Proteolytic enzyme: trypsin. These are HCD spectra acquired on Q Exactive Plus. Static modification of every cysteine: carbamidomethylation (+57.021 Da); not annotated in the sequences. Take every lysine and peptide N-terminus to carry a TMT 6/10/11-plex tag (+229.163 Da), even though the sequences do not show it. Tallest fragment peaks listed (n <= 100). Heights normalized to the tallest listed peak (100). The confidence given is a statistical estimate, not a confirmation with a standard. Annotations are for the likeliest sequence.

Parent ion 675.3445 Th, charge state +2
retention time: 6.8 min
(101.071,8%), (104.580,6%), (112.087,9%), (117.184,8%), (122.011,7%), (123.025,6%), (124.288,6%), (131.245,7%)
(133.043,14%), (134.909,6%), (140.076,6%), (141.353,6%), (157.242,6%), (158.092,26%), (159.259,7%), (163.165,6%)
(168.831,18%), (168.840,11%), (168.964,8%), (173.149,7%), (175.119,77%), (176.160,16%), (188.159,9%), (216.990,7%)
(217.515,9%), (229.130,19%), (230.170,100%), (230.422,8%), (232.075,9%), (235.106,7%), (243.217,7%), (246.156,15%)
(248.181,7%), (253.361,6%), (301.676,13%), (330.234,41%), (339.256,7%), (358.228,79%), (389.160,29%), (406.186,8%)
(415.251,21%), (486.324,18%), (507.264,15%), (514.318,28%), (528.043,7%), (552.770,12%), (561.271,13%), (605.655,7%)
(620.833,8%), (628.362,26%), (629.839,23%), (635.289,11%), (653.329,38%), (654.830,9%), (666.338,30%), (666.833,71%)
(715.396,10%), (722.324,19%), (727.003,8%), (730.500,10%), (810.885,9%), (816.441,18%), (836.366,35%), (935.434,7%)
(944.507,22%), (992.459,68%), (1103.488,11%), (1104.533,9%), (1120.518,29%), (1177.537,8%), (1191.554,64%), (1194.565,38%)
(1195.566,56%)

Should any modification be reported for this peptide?
No, nothing to report.

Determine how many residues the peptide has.
10 residues in total.

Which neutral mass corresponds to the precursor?
The expression (m/z − 1.00728) × 2 evaluates to 1348.674 Da.

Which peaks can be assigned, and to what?
175.119 [y1 +R], 246.156 [y2 +A], 406.186 [y3 +C], 635.289 [y5 +TQ], 722.324 [y6 +S], 836.366 [y7 +N], 935.434 [y8 +V], 992.459 [y9 +G], 358.228 [b1 +Q], 415.251 [b2 +G], 514.318 [b3 +V], 628.362 [b4 +N], 715.396 [b5 +S], 816.441 [b6 +T], 944.507 [b7 +Q], 1104.533 [b8 +C], 158.092 [y1-NH3], 229.130 [y2-NH3], 389.160 [y3-NH3], 330.234 [a1], 486.324 [a3], 666.338 [precursor-H2O(2+)], 666.833 [precursor-NH3(2+)], 232.075 [int. CA], 101.071 [immonium Q], 112.087 [immonium R-NH3], 133.043 [immonium C(cam)], 230.170 [whole tag]

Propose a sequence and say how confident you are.
QGVNSTQCAR - 99%

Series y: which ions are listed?
y1, y2, y3, y5, y6, y7, y8 and y9.

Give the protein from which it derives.
Molybdopterin oxidoreductase (E8L03_03125, A0ABX6NBL4), residues 295 to 304 (not unique: other genes encoding it, 1).